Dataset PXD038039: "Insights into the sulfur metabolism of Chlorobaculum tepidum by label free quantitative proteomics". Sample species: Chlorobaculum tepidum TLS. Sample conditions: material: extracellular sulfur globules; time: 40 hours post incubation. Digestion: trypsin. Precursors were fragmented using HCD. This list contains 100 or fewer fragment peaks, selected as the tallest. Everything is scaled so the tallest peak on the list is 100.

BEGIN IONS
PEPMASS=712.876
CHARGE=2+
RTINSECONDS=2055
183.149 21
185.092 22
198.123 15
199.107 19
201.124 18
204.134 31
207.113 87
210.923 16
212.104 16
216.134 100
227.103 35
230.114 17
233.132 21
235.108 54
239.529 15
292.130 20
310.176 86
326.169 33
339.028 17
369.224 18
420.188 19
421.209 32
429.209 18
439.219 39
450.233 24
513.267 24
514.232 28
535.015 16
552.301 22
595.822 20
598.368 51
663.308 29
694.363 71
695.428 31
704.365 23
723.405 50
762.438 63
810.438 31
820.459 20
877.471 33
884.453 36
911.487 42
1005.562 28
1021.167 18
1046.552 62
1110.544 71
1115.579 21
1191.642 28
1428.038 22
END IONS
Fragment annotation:
310.176,y2
439.219,y3
552.301,y4
762.438,y6
877.471,y7
1005.562,y8
595.822,y10++
235.108,b2
292.130,b3
420.188,b4
663.308,b6
1115.579,b10
421.209,y3-H2O
207.113,a2
704.365,precursor-NH3++
326.169,DPL internal
429.209,GQKD internal
Proposed sequence: AYGQKDPLLEYK (confidence 0.99)
PTMs: none
Molecular formula: C66H101N15O20
Calculated mass: 1423.7347 Da
Intensity explained: 38%
Backbone bonds with an ion: 8 of 11
Species: Chlorobaculum tepidum
Stretches of unproven order: A1-Y2, P7-L8, Y11-K12